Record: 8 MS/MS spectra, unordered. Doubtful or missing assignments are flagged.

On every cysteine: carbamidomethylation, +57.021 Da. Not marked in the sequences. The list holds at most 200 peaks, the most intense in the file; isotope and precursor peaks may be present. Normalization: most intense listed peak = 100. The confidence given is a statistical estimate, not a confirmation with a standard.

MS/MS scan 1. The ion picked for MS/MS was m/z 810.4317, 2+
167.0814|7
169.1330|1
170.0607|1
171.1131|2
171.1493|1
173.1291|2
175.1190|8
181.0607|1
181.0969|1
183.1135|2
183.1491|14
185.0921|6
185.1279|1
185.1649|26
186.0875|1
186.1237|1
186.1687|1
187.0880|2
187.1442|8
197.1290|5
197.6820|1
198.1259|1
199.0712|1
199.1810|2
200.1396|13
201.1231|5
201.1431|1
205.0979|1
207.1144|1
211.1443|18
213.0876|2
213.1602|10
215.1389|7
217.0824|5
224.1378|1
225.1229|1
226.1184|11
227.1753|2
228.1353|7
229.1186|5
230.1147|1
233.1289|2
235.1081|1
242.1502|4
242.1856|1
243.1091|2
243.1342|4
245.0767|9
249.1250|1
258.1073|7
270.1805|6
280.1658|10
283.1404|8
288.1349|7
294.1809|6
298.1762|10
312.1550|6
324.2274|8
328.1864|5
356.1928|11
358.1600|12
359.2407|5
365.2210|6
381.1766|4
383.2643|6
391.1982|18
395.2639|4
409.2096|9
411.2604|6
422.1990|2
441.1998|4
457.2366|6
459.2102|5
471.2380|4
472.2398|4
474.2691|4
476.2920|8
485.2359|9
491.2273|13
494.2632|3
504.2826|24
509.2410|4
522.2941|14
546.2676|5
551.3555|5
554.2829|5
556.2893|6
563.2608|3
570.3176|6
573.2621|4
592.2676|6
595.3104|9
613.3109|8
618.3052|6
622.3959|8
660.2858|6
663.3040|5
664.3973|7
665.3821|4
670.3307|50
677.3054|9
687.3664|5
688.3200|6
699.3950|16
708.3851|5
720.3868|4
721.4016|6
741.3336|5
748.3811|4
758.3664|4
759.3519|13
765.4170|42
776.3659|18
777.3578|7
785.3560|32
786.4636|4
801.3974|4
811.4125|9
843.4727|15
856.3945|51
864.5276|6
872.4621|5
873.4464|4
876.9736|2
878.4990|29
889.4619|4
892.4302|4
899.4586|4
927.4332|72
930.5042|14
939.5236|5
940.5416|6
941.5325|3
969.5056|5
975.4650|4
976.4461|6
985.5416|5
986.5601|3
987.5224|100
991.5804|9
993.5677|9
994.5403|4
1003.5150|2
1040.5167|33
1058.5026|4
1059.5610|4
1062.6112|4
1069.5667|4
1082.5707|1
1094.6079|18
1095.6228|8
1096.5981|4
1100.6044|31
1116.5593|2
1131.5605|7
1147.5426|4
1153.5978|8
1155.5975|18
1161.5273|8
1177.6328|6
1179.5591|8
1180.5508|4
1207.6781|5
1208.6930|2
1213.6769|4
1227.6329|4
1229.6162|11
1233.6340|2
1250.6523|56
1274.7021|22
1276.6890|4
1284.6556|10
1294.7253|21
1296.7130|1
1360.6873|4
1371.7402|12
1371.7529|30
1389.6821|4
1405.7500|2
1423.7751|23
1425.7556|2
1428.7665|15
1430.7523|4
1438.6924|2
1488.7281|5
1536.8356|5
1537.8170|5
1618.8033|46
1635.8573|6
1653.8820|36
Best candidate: unidentified
Measured neutral mass: 1618.849 Da

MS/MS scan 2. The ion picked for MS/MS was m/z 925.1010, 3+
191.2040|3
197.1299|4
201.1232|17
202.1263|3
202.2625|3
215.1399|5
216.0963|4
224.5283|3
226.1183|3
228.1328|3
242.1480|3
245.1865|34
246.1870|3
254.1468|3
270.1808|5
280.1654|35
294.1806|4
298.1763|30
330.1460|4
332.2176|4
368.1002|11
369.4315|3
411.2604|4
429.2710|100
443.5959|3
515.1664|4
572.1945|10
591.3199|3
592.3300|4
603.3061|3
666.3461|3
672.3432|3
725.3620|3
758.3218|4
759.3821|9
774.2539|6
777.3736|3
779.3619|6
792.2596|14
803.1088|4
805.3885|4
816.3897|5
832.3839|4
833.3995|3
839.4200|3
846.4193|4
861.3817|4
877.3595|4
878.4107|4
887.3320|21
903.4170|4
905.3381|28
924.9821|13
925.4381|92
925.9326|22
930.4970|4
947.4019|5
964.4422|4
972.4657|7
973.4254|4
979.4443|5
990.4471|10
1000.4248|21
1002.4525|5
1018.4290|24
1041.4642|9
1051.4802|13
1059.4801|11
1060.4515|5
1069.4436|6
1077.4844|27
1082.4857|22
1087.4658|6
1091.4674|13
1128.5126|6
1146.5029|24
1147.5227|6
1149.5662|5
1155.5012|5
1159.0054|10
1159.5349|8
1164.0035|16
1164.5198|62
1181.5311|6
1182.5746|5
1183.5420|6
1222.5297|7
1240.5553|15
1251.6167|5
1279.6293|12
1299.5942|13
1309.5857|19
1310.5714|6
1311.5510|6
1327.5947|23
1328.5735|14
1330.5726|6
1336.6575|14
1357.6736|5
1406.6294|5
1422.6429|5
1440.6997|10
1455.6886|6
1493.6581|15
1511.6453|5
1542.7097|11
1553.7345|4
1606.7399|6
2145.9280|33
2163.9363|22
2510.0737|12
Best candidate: no confident match
Measured neutral mass: 2772.281 Da

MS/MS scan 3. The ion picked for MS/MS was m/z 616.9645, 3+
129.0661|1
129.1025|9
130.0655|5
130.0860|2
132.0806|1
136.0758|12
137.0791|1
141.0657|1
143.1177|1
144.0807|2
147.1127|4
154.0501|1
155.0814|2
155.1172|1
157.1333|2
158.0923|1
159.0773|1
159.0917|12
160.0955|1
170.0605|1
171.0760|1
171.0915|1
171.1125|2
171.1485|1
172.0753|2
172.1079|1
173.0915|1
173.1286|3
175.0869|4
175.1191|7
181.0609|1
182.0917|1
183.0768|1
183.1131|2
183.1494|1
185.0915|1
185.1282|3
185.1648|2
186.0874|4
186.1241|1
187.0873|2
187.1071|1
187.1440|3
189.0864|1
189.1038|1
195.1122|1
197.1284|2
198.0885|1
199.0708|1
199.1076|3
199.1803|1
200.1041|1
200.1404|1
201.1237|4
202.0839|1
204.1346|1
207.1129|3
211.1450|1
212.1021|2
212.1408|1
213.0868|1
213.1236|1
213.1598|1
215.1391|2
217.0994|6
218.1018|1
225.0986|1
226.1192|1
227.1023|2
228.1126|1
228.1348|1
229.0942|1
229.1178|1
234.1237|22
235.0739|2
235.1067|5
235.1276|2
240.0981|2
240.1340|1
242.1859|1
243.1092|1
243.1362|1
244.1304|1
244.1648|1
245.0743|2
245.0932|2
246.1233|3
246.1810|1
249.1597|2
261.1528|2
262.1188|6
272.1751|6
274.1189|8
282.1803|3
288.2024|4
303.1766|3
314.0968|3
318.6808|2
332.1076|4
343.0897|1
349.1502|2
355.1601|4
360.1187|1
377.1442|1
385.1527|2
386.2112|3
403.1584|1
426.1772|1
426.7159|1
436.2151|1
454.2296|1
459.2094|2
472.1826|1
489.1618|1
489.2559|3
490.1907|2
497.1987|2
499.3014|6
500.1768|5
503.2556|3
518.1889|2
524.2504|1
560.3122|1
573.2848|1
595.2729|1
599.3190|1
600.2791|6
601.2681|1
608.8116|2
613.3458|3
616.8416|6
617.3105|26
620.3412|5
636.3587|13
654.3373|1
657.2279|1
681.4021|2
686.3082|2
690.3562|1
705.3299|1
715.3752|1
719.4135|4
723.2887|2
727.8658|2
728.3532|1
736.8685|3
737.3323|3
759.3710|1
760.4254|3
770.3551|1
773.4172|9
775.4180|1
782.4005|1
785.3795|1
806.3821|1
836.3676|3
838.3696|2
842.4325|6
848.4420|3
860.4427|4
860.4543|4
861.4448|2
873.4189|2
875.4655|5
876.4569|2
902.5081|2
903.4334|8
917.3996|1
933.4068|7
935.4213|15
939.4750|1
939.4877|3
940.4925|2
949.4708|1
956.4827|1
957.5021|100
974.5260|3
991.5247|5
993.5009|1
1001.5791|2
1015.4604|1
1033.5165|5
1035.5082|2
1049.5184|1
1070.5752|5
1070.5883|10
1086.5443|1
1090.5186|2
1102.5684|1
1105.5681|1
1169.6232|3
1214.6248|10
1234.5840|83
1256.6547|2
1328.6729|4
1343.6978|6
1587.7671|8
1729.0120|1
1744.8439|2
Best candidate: no confident match
Measured neutral mass: 1847.872 Da

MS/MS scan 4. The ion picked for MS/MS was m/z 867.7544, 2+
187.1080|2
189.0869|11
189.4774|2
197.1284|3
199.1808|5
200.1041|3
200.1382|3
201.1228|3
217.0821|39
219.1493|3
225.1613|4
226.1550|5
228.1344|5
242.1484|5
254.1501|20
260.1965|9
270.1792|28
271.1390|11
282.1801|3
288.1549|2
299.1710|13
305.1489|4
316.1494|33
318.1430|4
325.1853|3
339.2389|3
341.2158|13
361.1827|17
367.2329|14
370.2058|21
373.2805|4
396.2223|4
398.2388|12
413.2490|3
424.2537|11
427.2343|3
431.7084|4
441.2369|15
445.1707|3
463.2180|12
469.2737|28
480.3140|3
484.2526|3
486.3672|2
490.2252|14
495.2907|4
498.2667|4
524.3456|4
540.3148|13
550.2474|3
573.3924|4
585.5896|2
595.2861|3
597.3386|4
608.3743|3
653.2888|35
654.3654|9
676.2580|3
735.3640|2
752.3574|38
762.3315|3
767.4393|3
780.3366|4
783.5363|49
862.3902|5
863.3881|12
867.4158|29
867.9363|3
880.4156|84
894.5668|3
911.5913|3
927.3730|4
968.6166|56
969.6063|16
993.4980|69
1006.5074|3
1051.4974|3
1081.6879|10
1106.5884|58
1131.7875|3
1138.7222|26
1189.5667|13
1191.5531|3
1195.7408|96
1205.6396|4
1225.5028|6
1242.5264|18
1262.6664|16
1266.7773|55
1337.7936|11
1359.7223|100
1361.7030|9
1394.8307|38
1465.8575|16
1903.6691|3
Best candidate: none found
Measured neutral mass: 1733.494 Da

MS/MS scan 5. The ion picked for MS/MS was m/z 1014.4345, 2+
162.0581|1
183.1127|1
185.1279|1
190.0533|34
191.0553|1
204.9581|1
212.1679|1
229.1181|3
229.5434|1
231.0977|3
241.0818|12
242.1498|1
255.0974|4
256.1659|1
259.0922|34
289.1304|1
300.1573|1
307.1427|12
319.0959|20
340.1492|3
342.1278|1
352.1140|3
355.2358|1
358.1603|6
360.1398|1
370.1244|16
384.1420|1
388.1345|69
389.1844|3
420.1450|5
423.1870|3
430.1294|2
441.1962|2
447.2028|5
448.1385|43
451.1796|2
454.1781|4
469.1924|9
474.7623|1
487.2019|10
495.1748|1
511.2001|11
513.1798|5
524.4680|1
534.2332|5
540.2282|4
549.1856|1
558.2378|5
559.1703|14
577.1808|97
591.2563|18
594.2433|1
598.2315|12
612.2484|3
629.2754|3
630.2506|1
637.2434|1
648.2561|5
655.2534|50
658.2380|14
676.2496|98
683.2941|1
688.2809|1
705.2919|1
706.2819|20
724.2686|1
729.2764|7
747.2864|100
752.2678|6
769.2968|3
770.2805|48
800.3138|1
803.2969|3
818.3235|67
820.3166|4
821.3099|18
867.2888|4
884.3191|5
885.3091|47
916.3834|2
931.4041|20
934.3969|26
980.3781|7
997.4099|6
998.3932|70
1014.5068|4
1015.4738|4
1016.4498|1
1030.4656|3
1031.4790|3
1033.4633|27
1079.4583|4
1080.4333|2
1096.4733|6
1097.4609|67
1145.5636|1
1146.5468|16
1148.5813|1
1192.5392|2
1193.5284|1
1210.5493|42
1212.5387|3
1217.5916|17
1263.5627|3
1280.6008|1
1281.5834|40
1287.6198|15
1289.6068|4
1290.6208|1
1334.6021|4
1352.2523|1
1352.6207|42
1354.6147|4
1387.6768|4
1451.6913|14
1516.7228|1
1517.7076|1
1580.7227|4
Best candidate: no confident match
Measured neutral mass: 2026.854 Da

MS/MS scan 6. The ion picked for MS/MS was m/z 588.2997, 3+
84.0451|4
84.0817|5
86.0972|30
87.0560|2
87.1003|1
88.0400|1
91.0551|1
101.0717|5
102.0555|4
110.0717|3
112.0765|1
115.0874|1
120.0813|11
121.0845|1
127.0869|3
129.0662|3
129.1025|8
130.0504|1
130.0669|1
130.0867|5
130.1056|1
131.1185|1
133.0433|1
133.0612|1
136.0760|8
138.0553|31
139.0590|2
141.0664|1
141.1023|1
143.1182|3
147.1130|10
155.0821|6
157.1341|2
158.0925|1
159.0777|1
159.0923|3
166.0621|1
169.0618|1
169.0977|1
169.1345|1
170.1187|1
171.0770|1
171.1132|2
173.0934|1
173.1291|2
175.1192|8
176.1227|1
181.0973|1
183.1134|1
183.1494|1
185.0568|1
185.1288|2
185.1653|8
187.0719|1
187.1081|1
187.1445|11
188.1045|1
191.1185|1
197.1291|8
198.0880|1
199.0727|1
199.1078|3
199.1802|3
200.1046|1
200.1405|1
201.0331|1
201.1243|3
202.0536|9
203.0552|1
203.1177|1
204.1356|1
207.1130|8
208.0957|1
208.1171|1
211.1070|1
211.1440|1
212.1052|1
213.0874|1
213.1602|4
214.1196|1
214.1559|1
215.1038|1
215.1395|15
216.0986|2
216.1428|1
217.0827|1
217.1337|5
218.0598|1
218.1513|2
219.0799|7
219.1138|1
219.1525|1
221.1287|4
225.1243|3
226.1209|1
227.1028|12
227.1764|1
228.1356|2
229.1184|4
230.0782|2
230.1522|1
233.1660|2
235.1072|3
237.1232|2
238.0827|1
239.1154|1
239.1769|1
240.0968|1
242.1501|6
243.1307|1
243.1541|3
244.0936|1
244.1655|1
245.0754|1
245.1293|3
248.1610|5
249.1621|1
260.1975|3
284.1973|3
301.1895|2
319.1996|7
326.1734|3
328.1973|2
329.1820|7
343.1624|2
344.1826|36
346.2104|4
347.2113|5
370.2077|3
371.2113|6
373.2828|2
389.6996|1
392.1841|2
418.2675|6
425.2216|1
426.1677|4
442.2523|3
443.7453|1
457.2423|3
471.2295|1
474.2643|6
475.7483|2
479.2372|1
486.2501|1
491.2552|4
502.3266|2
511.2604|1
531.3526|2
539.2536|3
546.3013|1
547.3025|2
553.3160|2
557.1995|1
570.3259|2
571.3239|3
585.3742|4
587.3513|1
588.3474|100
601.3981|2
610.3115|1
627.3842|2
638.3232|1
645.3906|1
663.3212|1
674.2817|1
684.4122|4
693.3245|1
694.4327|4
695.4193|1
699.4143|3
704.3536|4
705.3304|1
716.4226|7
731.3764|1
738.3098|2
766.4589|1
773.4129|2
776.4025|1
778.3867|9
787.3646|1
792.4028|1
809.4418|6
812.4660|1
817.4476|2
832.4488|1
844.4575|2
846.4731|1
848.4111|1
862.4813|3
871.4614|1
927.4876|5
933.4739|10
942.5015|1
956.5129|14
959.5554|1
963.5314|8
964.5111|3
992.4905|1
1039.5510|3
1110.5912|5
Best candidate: unidentified
Measured neutral mass: 1761.877 Da

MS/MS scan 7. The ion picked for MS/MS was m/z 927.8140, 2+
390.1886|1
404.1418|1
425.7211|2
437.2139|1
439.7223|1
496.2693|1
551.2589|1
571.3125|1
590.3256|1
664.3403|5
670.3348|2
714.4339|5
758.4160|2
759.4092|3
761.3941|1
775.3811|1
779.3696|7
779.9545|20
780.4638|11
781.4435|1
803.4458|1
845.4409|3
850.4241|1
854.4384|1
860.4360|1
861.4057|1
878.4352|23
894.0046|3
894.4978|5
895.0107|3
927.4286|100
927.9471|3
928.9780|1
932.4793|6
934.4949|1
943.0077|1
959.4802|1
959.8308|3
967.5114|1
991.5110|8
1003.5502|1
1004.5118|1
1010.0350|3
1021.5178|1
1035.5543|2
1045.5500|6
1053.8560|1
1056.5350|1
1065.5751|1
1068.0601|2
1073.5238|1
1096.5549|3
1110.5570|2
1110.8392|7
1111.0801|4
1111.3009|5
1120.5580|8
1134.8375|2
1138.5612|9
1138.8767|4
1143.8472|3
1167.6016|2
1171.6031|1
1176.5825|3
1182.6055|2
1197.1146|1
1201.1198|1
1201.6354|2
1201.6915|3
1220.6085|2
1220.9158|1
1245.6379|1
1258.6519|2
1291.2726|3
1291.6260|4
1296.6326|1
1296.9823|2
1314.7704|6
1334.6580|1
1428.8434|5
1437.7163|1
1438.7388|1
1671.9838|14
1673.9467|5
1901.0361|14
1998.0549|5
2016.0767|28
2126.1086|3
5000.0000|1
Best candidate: no peptide assigned
Measured neutral mass: 1853.613 Da

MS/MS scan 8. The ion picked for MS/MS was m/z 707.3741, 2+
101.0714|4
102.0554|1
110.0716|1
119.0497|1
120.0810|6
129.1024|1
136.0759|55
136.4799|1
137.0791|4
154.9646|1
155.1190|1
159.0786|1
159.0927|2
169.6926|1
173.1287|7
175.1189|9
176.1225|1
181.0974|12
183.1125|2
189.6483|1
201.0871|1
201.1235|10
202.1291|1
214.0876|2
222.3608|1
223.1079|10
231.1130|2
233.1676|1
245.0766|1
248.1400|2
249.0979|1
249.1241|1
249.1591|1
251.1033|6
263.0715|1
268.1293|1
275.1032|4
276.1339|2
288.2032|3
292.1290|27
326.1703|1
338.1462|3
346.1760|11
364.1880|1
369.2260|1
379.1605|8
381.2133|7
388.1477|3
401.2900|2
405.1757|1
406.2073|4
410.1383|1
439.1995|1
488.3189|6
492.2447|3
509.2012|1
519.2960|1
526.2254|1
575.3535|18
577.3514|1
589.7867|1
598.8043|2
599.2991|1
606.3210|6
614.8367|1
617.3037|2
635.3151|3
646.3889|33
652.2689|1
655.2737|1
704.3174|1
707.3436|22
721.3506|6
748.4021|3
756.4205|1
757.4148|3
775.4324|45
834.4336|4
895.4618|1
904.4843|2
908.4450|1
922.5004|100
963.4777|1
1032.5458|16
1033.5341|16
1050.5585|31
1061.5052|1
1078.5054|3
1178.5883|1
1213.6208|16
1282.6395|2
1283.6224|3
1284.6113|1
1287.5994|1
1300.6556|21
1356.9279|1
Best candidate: unassigned
Measured neutral mass: 1412.734 Da

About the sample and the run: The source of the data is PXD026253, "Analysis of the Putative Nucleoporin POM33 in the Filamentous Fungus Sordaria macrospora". Species: Sordaria macrospora. The study asks which proteins interact with the putative nucleoporin POM33 in Sordaria macrospora, and whether it anchors the STRIPAK complex. TagRFP-T pulldowns from a POM33-TagRFP-T complemented deletion strain were compared with a free TagRFP-T control strain, with three biological replicates in two independent experiments, followed by label-free quantification. Mycelium grown 3 d in liquid BMM; anti-TagRFP-T immunoprecipitation on Protein G Dynabeads; SDS-PAGE, lanes cut into 4 pieces, tryptic in-gel digestion, C18 StageTips; nanoLC C18 94 min gradient, Q Exactive HF, top10 HCD DDA; MaxQuant LFQ. The digesting enzyme was trypsin. Spectra from Q Exactive HF. Fragment m/z values are singly charged equivalents where a charge could be assigned, and as recorded otherwise.